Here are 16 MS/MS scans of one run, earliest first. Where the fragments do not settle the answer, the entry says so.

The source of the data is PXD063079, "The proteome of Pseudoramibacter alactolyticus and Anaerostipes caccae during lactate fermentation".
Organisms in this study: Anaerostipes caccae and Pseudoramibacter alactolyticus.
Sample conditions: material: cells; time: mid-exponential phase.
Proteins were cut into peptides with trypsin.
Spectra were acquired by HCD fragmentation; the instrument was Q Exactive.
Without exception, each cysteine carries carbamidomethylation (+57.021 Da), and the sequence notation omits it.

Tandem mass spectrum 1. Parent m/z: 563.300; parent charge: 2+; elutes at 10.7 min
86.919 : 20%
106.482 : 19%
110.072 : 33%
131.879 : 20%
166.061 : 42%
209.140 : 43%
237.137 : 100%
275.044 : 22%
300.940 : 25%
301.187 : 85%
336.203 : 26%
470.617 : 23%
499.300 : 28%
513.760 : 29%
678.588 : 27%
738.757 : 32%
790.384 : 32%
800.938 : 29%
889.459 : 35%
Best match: VHVHTNHPGK
Probability: 90%
Modifications: none | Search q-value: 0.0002 | Species: Anaerostipes caccae
Labelled peaks: b2 = 237.14 | y3 = 301.19 | a2 = 209.14 | y8 = 889.46 | imm. H = 110.07 | y7 = 790.38 | y9^2+ = 513.76 | b3 = 336.20

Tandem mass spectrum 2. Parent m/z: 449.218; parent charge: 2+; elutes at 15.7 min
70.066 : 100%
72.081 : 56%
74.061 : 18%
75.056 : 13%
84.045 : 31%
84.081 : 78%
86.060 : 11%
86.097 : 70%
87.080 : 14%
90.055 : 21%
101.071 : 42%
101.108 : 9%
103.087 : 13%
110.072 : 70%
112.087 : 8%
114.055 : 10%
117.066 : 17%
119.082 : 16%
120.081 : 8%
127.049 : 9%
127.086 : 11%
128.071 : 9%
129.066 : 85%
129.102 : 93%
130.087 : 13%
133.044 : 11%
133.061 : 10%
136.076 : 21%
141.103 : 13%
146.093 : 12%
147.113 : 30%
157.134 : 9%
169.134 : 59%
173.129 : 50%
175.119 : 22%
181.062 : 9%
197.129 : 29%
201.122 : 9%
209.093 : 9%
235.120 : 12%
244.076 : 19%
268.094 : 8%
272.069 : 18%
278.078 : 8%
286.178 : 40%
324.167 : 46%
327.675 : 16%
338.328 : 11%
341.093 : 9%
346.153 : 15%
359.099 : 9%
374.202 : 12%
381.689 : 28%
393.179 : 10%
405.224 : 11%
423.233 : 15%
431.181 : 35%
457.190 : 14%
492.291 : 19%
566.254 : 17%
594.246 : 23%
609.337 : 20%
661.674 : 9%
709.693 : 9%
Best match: QCSVHPVA
Probability: 95%
Modifications: only the fixed ones | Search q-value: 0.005 | Species: Anaerostipes caccae
Labelled peaks: imm. P = 70.07 | imm. H = 110.07 | imm. V = 72.08 | int. SVH = 324.17 | a1 = 101.07 | y3 = 286.18 | imm. Q-NH3 = 84.05 | b5-H2O = 594.25 | y1 = 90.06 | y6 = 609.34 | b2-NH3 = 272.07 | b6-H2O^2+ = 346.15 | y4 = 423.23 | b4-H2O = 457.19 | imm. C(cam) = 133.04 | y4-H2O = 405.22 | b3-NH3 = 359.10

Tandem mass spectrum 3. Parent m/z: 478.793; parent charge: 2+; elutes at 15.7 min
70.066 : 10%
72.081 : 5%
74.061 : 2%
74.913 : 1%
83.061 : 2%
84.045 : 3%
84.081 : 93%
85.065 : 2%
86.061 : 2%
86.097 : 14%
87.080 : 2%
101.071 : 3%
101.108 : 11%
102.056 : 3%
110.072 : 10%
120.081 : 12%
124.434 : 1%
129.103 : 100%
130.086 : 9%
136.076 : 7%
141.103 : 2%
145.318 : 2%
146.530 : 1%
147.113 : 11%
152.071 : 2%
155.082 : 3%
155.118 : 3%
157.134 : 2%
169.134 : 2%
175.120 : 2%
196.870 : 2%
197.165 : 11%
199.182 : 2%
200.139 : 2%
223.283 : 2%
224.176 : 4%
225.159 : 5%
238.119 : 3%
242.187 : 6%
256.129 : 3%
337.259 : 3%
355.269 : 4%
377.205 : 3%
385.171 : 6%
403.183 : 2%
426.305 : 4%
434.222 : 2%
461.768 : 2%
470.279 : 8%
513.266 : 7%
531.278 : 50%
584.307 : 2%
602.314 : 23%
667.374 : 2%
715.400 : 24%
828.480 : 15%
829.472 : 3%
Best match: KLIAPGTEK
Probability: 99%
Modifications: none | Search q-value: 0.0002 | Species: Anaerostipes caccae
Labelled peaks: y1-H2O = 129.10 | imm. K-NH3 = 84.08 | y5 = 531.28 | y7 = 715.40 | y6 = 602.31 | y8 = 828.48 | imm. L/I = 86.10 | y1 = 147.11 | a1 = 101.11 | imm. P = 70.07 | y1-NH3 = 130.09 | precursor-NH3^2+ = 470.28 | y5-H2O = 513.27 | b2 = 242.19 | int. PGTE = 385.17 | b2-NH3 = 225.16 | b3 = 355.27 | b4 = 426.31 | b2-H2O = 224.18 | imm. E = 102.06 | imm. E-H2O = 84.05 | b3-H2O = 337.26 | int. PG = 155.08 | y3 = 377.21 | int. PGT = 256.13 | int. PGT-H2O = 238.12 | y4 = 434.22 | y6-H2O = 584.31 | imm. T = 74.06

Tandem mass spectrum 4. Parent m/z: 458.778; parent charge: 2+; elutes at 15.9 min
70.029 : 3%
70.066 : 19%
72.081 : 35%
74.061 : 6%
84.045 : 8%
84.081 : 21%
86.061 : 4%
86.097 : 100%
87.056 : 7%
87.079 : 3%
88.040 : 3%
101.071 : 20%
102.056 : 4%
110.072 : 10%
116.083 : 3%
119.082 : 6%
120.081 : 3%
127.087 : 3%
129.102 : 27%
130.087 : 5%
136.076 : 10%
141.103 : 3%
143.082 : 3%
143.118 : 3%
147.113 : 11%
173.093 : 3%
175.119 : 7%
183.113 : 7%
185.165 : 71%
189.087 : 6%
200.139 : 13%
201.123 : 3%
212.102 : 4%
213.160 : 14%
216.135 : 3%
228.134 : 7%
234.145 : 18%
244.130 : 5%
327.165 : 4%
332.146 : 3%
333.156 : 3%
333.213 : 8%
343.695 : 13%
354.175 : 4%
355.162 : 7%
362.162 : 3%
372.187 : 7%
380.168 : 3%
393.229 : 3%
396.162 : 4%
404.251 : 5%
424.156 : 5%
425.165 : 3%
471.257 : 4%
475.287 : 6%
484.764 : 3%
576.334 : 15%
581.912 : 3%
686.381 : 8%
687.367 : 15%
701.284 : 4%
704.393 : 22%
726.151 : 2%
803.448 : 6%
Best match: LVQTAAVSK
Probability: 99%
Modifications: none | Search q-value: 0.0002 | Species: Anaerostipes caccae
Labelled peaks: imm. L/I = 86.10 | a2 = 185.17 | imm. V = 72.08 | y1-H2O = 129.10 | y7 = 704.39 | imm. K-NH3 = 84.08 | imm. Q = 101.07 | y2 = 234.15 | y6 = 576.33 | y7-NH3 = 687.37 | b2 = 213.16 | y7-H2O^2+ = 343.70 | int. VQ-CO = 200.14 | y1 = 147.11 | y3 = 333.21 | y7-H2O = 686.38 | imm. Q-NH3 = 84.05 | int. QTAA = 372.19 | int. VQ = 228.13 | y5 = 475.29 | imm. T = 74.06 | y1-NH3 = 130.09 | int. TAA = 244.13 | y4 = 404.25 | int. TA = 173.09 | int. AA = 143.08 | y8-H2O^2+ = 393.23 | y2-H2O = 216.14

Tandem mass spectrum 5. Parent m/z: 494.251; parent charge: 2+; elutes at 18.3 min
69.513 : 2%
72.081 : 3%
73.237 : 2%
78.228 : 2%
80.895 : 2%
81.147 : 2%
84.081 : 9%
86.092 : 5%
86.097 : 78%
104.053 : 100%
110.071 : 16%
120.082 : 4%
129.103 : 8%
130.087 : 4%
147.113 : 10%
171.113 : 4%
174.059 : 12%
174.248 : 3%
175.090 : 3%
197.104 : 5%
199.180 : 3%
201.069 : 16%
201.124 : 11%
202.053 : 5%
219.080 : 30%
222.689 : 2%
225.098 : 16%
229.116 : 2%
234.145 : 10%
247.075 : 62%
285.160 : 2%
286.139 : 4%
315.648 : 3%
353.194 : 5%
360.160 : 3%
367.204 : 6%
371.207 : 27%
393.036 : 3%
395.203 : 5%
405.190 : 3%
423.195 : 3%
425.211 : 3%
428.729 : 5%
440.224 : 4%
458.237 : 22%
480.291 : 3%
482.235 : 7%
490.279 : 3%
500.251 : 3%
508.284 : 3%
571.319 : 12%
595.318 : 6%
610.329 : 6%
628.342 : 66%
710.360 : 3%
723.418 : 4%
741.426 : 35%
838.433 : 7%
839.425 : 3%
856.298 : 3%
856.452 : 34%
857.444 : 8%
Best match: MDLGLSHSK
Probability: 99%
Modifications: none | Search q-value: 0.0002 | Species: Anaerostipes caccae
Labelled peaks: imm. M = 104.05 | imm. L/I = 86.10 | y6 = 628.34 | b2 = 247.08 | y7 = 741.43 | y8 = 856.45 | a2 = 219.08 | y3 = 371.21 | y4 = 458.24 | imm. H = 110.07 | int. SH = 225.10 | y5 = 571.32 | int. LS = 201.12 | y2 = 234.15 | y1 = 147.11 | imm. K-NH3 = 84.08 | y1-H2O = 129.10 | y6-H2O = 610.33 | y3-H2O = 353.19 | int. SH-CO = 197.10 | int. GLSH = 395.20 | y8^2+ = 428.73 | int. LG = 171.11 | int. DLG = 286.14 | y7-H2O = 723.42 | y1-NH3 = 130.09 | y4-H2O = 440.22 | y8-NH3 = 839.43 | int. LSHS = 425.21 | b3 = 360.16 | int. DL = 229.12

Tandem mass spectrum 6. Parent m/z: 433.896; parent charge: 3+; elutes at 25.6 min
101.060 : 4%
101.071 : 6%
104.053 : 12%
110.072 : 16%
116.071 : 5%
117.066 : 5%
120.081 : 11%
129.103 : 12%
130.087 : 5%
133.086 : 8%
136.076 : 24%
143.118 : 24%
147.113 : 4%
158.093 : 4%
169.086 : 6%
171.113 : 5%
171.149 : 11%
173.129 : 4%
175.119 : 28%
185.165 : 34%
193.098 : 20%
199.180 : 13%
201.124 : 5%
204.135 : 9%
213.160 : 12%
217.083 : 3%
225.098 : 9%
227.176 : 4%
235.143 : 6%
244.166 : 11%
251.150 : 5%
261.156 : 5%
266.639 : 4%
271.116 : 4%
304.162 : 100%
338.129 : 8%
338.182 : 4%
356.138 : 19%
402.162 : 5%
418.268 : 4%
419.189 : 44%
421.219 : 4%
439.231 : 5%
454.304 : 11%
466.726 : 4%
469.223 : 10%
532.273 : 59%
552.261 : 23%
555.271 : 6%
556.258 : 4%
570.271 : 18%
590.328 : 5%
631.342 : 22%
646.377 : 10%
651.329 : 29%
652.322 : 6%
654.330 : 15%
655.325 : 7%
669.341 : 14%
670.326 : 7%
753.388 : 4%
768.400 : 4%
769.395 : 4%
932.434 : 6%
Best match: MSHITVVLDER
Probability: 99%
Modifications: none | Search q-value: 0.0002 | Species: Anaerostipes caccae
Labelled peaks: y2 = 304.16 | y4 = 532.27 | y3 = 419.19 | int. VL-CO = 185.17 | b6-H2O = 651.33 | y1 = 175.12 | b5-H2O = 552.26 | y5 = 631.34 | b3 = 356.14 | b5 = 570.27 | imm. H = 110.07 | b6 = 669.34 | imm. M = 104.05 | int. VL = 213.16 | b4 = 469.22 | int. SH = 225.10 | b3-H2O = 338.13 | int. HI = 251.15 | y3-NH3 = 402.16 | int. TV = 201.12 | int. SHIT = 439.23 | int. SHI = 338.18 | y4^2+ = 266.64 | y1-NH3 = 158.09 | int. TV-CO = 173.13

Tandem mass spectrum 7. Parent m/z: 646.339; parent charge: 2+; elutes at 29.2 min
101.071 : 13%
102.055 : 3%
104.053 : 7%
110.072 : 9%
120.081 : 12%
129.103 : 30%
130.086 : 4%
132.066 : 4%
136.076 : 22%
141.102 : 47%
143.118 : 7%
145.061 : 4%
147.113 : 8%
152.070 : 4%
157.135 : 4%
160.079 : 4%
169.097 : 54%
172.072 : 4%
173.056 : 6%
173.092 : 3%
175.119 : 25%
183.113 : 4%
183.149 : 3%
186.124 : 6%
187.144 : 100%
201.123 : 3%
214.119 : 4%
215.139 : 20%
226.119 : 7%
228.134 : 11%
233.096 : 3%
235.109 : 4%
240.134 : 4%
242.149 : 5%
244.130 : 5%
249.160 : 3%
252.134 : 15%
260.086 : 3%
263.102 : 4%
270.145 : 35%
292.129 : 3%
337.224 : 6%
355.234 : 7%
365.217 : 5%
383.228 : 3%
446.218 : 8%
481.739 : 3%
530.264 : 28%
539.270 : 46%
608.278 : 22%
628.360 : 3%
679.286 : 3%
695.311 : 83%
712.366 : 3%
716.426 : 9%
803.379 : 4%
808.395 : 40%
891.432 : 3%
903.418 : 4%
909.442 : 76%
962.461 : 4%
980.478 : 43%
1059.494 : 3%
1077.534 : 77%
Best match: TIPATISGNFDR
Probability: 99%
Modifications: none | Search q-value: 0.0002 | Species: Anaerostipes caccae
Labelled peaks: a2 = 187.14 | y6 = 695.31 | y10 = 1077.53 | y8 = 909.44 | int. PA = 169.10 | int. PA-CO = 141.10 | y10^2+ = 539.27 | y9 = 980.48 | y7 = 808.40 | int. PAT = 270.15 | y10-H2O^2+ = 530.26 | y1 = 175.12 | y5 = 608.28 | b2 = 215.14 | int. PAT-H2O = 252.13 | imm. F = 120.08 | y8-H2O^2+ = 446.22 | a4 = 355.23 | b4-H2O = 365.22 | y9-H2O = 962.46 | int. FD-CO = 235.11 | int. GN = 172.07 | int. FD = 263.10 | int. IS-H2O = 183.11 | int. SG = 145.06 | y8-H2O = 891.43 | int. AT = 173.09 | b4 = 383.23 | int. IS = 201.12 | y9-H2O^2+ = 481.74

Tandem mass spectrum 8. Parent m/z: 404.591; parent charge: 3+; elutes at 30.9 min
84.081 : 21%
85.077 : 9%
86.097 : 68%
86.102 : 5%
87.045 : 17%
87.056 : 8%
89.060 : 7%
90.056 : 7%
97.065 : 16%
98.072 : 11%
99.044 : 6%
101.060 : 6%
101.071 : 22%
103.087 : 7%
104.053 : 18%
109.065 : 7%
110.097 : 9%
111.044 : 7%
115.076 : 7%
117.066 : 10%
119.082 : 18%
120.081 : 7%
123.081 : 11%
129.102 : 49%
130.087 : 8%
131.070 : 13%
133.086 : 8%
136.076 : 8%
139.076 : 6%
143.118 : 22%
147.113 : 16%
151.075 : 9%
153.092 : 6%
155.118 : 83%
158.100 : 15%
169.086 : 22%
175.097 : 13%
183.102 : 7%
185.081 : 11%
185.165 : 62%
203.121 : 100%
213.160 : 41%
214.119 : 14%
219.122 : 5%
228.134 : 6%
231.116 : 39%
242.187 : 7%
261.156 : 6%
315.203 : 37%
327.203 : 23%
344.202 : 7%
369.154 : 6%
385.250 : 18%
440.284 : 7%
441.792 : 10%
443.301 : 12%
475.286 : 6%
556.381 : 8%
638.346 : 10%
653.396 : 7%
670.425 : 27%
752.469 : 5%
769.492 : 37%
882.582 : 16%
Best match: VMVLVNLKPAK
Probability: 99%
Modifications: none | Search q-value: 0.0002 | Species: Anaerostipes caccae
Labelled peaks: a2 = 203.12 | imm. L/I = 86.10 | int. VL-CO = 185.17 | y1-H2O = 129.10 | int. VL = 213.16 | b2 = 231.12 | y7 = 769.49 | y3 = 315.20 | y6 = 670.43 | y6-NH3^2+ = 327.20 | imm. K-NH3 = 84.08 | imm. M = 104.05 | y7^2+ = 385.25 | y1 = 147.11 | y8 = 882.58 | int. VN = 214.12 | y4 = 443.30 | y8^2+ = 441.79 | y5 = 556.38 | imm. N = 87.06 | y1-NH3 = 130.09 | int. MVL = 344.20 | b8-H2O^2+ = 440.28 | y6-NH3 = 653.40 | int. LK = 242.19 | int. NL = 228.13 | y7-NH3 = 752.47

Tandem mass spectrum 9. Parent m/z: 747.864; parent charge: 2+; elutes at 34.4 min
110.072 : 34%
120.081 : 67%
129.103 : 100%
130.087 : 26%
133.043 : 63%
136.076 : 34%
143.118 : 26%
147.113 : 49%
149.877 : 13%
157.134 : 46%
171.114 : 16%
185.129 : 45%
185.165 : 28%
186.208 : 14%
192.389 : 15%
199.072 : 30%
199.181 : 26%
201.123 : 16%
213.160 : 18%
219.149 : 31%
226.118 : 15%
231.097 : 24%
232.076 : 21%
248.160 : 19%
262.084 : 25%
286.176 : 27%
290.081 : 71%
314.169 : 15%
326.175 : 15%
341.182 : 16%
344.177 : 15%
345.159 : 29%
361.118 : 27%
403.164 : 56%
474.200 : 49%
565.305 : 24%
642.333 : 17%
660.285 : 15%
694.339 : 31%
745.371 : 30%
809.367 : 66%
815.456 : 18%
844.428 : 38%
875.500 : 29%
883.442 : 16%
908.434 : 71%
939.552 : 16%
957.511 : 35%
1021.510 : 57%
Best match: IACELVDEGM(+15.99)ITK
Probability: 99%
Modifications: oxidation on M10 | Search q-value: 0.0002 | Species: Anaerostipes caccae
Labelled peaks: y1-H2O = 129.10 | y8 = 908.43 | y7 = 809.37 | imm. C(cam) = 133.04 | y9 = 1021.51 | int. CEL = 403.16 | y1 = 147.11 | b4 = 474.20 | a2 = 157.13 | b2 = 185.13 | y6 = 694.34 | y7-CH4SO = 745.37 | b3 = 345.16 | int. ACE = 361.12 | y1-NH3 = 130.09 | y5 = 565.31 | y2 = 248.16

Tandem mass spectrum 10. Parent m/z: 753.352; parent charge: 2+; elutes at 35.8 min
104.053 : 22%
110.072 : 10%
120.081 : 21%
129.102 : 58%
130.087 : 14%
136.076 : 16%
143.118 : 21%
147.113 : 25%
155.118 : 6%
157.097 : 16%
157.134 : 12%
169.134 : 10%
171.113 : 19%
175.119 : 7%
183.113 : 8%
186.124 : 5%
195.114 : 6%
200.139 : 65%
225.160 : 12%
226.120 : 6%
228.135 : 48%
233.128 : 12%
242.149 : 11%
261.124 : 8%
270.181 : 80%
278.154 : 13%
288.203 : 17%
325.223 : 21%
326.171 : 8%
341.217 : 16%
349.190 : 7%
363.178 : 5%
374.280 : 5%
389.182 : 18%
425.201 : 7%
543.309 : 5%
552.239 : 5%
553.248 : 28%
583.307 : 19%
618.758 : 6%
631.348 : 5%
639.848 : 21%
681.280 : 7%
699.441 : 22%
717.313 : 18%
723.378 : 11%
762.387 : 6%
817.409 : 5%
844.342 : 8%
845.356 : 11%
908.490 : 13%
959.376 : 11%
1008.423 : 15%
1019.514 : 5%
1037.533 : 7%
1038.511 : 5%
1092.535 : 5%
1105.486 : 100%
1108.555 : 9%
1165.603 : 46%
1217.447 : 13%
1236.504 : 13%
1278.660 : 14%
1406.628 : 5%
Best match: VGLMPYQYEYDK
Probability: 99%
Modifications: none | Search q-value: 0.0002 | Species: Anaerostipes caccae
Labelled peaks: y8 = 1105.49 | b3 = 270.18 | a2 = 129.10 | y8^2+ = 553.25 | y1 = 147.11 | imm. M = 104.05 | int. GL-CO = 143.12 | int. GL = 171.11 | int. PYQ = 389.18 | y5 = 717.31 | imm. Y = 136.08 | b2 = 157.10 | y7 = 1008.42 | y1-NH3 = 130.09 | y9 = 1236.50 | int. PY-CO = 233.13 | y6 = 845.36 | int. PY = 261.12 | y3 = 425.20 | y9^2+ = 618.76 | y11 = 1406.63

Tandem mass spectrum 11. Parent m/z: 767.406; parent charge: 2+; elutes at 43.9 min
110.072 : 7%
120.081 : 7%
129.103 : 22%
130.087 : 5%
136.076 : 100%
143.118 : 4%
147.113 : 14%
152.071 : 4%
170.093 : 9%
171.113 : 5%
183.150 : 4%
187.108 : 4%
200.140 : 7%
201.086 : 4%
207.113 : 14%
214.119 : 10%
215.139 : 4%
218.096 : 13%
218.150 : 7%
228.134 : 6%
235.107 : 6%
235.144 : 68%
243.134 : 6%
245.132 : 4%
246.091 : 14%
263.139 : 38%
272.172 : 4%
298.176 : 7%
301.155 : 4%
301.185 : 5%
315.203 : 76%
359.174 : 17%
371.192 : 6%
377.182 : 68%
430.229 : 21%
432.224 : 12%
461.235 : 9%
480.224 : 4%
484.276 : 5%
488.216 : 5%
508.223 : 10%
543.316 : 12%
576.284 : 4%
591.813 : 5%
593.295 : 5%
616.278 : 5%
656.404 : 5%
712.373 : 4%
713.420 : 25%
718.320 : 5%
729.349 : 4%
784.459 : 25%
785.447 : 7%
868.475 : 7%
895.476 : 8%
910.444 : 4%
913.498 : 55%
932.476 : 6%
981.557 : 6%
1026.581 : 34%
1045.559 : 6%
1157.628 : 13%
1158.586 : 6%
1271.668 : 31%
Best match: YVNMIEAGIIDPAK
Probability: 99%
Modifications: none | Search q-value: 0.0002 | Species: Anaerostipes caccae
Labelled peaks: imm. Y = 136.08 | y3 = 315.20 | b3 = 377.18 | a2 = 235.14 | y9 = 913.50 | b2 = 263.14 | y10 = 1026.58 | y12 = 1271.67 | y8 = 784.46 | y7 = 713.42 | y1-H2O = 129.10 | y4 = 430.23 | b3-H2O = 359.17 | int. NM = 246.09 | y1 = 147.11 | y11 = 1157.63 | int. NM-CO = 218.10 | y5 = 543.32 | b4 = 508.22 | int. VN = 214.12 | y3-NH3 = 298.18 | y2 = 218.15 | y2-H2O = 200.14 | int. IEAG = 371.19 | int. IE = 243.13 | int. GI = 171.11 | y1-NH3 = 130.09 | y6 = 656.40 | int. NMIE = 488.22 | int. IE-CO = 215.14 | int. EA = 201.09 | b2-H2O = 245.13 | int. GI-CO = 143.12

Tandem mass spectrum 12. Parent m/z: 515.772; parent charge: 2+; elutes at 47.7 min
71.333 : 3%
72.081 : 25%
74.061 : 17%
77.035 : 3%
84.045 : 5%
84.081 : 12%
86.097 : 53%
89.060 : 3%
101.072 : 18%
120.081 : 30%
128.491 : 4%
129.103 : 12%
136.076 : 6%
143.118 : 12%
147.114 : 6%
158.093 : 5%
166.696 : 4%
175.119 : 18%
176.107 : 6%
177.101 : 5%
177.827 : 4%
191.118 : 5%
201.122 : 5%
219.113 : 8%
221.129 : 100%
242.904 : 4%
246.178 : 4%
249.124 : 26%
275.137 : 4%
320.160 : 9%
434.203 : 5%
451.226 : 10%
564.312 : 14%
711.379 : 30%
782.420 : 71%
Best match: TFAFIFER
Probability: 99%
Modifications: none | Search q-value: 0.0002 | Species: Anaerostipes caccae
Labelled peaks: a2 = 221.13 | y6 = 782.42 | imm. L/I = 86.10 | y5 = 711.38 | imm. F = 120.08 | b2 = 249.12 | y1 = 175.12 | a1 = 74.06 | y4 = 564.31 | y3 = 451.23 | b3 = 320.16 | int. FA = 219.11 | y1-NH3 = 158.09 | y3-NH3 = 434.20 | imm. E-H2O = 84.05 | int. FA-CO = 191.12

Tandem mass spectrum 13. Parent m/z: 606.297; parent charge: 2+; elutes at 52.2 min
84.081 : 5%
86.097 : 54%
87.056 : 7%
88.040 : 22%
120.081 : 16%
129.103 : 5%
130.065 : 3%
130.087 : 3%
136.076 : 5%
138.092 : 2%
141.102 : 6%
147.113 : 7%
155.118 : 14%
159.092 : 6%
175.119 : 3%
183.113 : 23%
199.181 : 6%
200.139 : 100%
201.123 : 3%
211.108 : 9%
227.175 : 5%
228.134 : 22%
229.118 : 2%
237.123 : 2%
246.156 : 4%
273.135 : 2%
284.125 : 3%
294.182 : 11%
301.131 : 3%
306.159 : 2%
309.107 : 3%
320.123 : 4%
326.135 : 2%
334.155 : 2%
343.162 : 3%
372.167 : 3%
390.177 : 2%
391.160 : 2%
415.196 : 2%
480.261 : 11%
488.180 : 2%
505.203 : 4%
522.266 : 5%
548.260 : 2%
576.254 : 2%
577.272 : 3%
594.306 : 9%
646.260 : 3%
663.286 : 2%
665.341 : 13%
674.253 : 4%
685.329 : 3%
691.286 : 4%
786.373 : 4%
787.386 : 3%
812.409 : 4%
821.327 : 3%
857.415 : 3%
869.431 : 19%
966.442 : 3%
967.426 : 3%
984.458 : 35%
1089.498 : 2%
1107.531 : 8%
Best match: NLDGFANWFK
Probability: 99%
Modifications: none | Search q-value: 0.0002 | Species: Anaerostipes caccae
Labelled peaks: a2 = 200.14 | imm. L/I = 86.10 | y8 = 984.46 | imm. D = 88.04 | b2 = 228.13 | y7 = 869.43 | imm. F = 120.08 | y5 = 665.34 | y2 = 294.18 | y3 = 480.26 | y4 = 594.31 | b2-NH3 = 211.11 | a1 = 87.06 | y1 = 147.11 | imm. W = 159.09 | imm. K-NH3 = 84.08 | y1-H2O = 129.10 | int. DGF = 320.12 | y6 = 812.41 | int. NW = 301.13 | int. ANW = 372.17 | int. LD-CO = 201.12 | y8-NH3 = 967.43 | y1-NH3 = 130.09 | y8-H2O = 966.44 | b3 = 343.16 | y4-NH3 = 577.27 | int. DGFA = 391.16 | int. NW-CO = 273.14 | b3-NH3 = 326.14 | int. LD = 229.12 | int. WF = 334.16 | int. WF-CO = 306.16 | int. GFAN = 390.18

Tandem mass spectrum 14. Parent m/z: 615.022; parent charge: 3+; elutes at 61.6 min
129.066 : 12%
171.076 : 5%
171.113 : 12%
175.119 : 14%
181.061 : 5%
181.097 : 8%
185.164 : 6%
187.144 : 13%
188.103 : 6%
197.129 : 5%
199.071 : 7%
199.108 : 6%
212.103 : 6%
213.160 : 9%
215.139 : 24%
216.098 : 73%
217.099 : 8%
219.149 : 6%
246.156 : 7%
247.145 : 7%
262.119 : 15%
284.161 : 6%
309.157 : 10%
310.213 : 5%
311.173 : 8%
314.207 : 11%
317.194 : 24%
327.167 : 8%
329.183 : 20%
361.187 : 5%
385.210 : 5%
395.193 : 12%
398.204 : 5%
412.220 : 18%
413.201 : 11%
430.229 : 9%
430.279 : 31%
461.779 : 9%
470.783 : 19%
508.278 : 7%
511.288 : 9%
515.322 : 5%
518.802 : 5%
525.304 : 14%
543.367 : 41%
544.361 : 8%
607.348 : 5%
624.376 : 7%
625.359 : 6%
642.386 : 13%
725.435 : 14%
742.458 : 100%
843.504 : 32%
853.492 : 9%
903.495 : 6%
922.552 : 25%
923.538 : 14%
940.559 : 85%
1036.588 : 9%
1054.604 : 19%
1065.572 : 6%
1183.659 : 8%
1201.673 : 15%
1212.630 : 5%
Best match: TNLTLVFNPTQALLAAR
Probability: 99%
Modifications: none | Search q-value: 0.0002 | Species: Anaerostipes caccae
Labelled peaks: y7 = 742.46 | y9 = 940.56 | b2 = 216.10 | y5 = 543.37 | y8 = 843.50 | y4 = 430.28 | y9-H2O = 922.55 | y3 = 317.19 | int. LT = 215.14 | b3 = 329.18 | y10 = 1054.60 | y9^2+ = 470.78 | b4-H2O = 412.22 | y11 = 1201.67 | int. FN = 262.12 | y7-NH3 = 725.44 | b5-H2O = 525.30 | y9-NH3 = 923.54 | y1 = 175.12 | int. LT-CO = 187.14 | b6 = 642.39 | int. PT-CO = 171.11 | b4-NH3 = 413.20 | int. TLV = 314.21 | int. PTQ-H2O = 309.16 | b4 = 430.23 | y10-H2O = 1036.59 | y9-H2O^2+ = 461.78 | int. PTQAL = 511.29 | int. LV = 213.16 | b2 iso1 = 217.10 | int. PTQ = 327.17 | y11-H2O = 1183.66 | int. PT-H2O = 181.10 | b3-H2O = 311.17 | y2 = 246.16 | int. VF = 247.15 | b6-H2O = 624.38 | b2-NH3 = 199.07 | b6-NH3 = 625.36 | int. VF-CO = 219.15 | int. LV-CO = 185.16 | a2 = 188.10 | int. PT = 199.11 | b8 = 903.50 | int. NP = 212.10 | int. PTQA = 398.20 | int. VFN = 361.19 | b11-NH3 = 1212.63 | y10-H2O^2+ = 518.80 | int. LT-H2O = 197.13

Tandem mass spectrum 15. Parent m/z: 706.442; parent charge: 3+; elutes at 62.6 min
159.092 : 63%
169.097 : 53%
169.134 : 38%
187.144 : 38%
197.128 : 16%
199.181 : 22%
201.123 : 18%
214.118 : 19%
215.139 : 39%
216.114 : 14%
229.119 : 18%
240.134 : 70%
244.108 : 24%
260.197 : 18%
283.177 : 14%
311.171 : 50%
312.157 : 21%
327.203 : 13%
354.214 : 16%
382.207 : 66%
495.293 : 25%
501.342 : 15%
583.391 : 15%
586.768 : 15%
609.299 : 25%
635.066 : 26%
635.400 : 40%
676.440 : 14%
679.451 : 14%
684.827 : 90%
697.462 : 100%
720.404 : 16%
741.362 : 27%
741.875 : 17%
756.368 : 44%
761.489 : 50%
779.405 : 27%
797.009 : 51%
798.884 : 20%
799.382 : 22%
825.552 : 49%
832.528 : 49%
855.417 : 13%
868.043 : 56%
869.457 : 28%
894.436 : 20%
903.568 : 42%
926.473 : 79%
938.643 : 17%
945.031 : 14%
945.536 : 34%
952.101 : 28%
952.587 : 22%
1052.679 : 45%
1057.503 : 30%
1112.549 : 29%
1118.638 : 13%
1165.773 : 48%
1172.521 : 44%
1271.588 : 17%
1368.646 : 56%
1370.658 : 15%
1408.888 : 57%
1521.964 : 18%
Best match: ITPAAAAIGSVLNIKPVLQIK
Probability: 99%
Modifications: none | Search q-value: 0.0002 | Species: Anaerostipes caccae
Labelled peaks: y6 = 697.46 | int. PAA = 240.13 | int. PAAAA = 382.21 | y13 = 1408.89 | y17^2+ = 868.04 | y15^2+ = 797.01 | int. PAAA = 311.17 | y14^2+ = 761.49 | y16^2+ = 832.53 | y7 = 825.55 | y10 = 1165.77 | y9 = 1052.68 | y18^2+ = 903.57 | y19^3+ iso1 = 635.40 | b2 = 215.14 | a2 = 187.14 | y19^2+ = 952.10 | y19^3+ = 635.07 | int. PAAAAI = 495.29 | int. AAA = 214.12 | y14 = 1521.96 | y2 = 260.20 | y8 = 938.64 | b2-H2O = 197.13 | y10^2+ = 583.39 | y4 = 501.34 | y12^2+ = 676.44 | int. VLN = 327.20

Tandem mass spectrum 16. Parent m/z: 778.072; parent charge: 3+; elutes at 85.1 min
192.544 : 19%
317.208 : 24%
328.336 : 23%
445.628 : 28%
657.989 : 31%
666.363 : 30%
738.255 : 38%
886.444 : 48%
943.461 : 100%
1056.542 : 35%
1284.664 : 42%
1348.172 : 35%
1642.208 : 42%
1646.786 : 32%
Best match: FFALEAAGGALLDIGGYATTFAR
Probability: 60%
Labelled peaks: y9 = 943.46 | y8 = 886.44 | y12 = 1284.66 | y10 = 1056.54 | y6 = 666.36